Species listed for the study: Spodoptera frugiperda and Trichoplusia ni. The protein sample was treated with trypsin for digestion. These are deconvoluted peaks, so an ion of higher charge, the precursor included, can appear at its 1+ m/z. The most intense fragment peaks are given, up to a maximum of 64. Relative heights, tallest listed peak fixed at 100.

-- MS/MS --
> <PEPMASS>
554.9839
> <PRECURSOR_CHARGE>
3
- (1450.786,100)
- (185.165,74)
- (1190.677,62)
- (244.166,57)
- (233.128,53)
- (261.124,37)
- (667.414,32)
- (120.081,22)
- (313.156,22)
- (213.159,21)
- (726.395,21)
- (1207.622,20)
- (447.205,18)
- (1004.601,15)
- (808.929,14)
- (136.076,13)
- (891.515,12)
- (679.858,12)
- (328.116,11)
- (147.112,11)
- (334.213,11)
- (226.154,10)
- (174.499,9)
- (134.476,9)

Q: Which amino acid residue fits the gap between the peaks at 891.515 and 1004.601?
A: Gap 113.086: leucine or isoleucine (L/I), residue mass 113.084.

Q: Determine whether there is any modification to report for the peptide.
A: No.

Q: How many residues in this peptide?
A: Its length is 14 residues.

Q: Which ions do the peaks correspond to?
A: y1 = 147.11; y2 = 244.17; y6 = 667.41; y6++ = 334.21; y8 = 891.52; y9 = 1004.60; y10 = 1190.68; y12 = 1450.79; b2 = 213.16; y2-H2O = 226.15; a2 = 185.17; int PY-CO = 233.13; int PY = 261.12; int PYW = 447.21; imm. Y = 136.08

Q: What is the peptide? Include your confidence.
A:
  VLPYWLSHPINVPK (confidence 0.99)

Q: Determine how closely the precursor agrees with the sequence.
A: Taking 554.9837 as the calculated m/z, the error equals +0.3 ppm.

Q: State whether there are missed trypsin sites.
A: No missed cleavages.